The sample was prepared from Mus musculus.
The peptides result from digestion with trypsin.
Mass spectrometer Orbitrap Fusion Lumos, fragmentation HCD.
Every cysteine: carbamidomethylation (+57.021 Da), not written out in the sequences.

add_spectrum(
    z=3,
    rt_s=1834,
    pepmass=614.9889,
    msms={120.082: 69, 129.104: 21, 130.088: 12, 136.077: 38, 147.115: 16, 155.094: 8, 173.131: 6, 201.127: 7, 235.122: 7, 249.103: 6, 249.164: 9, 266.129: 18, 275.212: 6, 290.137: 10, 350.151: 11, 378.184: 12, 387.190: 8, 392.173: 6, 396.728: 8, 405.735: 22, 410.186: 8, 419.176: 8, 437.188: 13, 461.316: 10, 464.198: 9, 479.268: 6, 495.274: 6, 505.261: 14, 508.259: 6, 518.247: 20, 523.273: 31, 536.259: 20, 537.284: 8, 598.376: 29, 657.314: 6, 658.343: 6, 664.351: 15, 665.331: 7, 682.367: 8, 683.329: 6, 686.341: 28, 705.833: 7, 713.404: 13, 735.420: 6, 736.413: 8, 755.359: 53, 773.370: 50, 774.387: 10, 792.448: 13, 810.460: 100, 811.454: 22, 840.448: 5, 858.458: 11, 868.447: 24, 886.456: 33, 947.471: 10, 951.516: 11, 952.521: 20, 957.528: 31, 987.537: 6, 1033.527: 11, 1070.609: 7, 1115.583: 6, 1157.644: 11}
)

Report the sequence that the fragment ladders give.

The precursor is at m/z 614.9889, its charge is 3+, and its neutral mass is 1841.945 Da.

y series, C-terminal residue first, counted from water plus a proton (19.018):
y1 147.115: +128.097 = K
y2 275.212: +128.097 = K
y4 461.316: +186.104 = possibly S + V (order not shown)
y5 598.376: +137.060 = H
y6 713.404: +115.028 = D
y7 810.460: +97.056 = P
y8 957.528: +147.068 = F
y9 1070.609: +113.081 = L/I
y10 1157.644: +87.035 = S
Gap between the last y ion and the whole peptide (MH+): 685.31 = an unread stretch

Here is the b series, read from the N-terminus and starting from a proton (1.007):
b2 266.129: +265.122 = possibly H + Q (order not shown)
b4 410.186: +144.057 = possibly G + S (order not shown)
b5 523.273: +113.087 = L/I
b6 686.341: +163.068 = Y
b7 773.370: +87.029 = S
b8 886.456: +113.086 = L/I
b9 1033.527: +147.071 = F

Putting the steps together: <265.122><144.057>LYSLFPDH<186.104>KK. This is not a full sequence. Mass does not tell L from I, so L stands for either.

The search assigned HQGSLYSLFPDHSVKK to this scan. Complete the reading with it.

265.122: HQ, 265.117 by calculation
144.057: GS, 144.053 by calculation
186.104: SV, 186.100 by calculation
Peptide mass: 1841.942 Da (calculated).

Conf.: 0.99
Assigned peaks: 120.082 is F immonium, 129.104 is y1-H2O+, 130.088 is y1-NH3+, 136.077 is Y immonium, 147.115 is y1+, 173.131 is SL-CO internal, 201.127 is SL internal, 249.103 is b2-NH3+, 266.129 is b2+, 275.212 is y2+, 350.151 is PDH internal, 378.184 is b7-H2O++, 387.190 is b7++, 392.173 is b4-H2O+, 396.728 is y7-H2O++, 405.735 is y7++, 410.186 is b4+, 437.188 is PDHS internal, 461.316 is y4+, 479.268 is y8++, 495.274 is a5+, 505.261 is b5-H2O+, 508.259 is b9-H2O++, 523.273 is b5+, 536.259 is PDHSV internal, 598.376 is y5+, 658.343 is a6+, 664.351 is PDHSVK internal, 683.329 is b12-NH3++, 686.341 is b6+, 713.404 is y6+, 755.359 is b7-H2O+, 773.370 is b7+, 792.448 is y7-H2O+, 810.460 is y7+, 858.458 is a8+, 868.447 is b8-H2O+, 886.456 is b8+, 957.528 is y8+, 1033.527 is b9+, 1070.609 is y9+, 1157.644 is y10+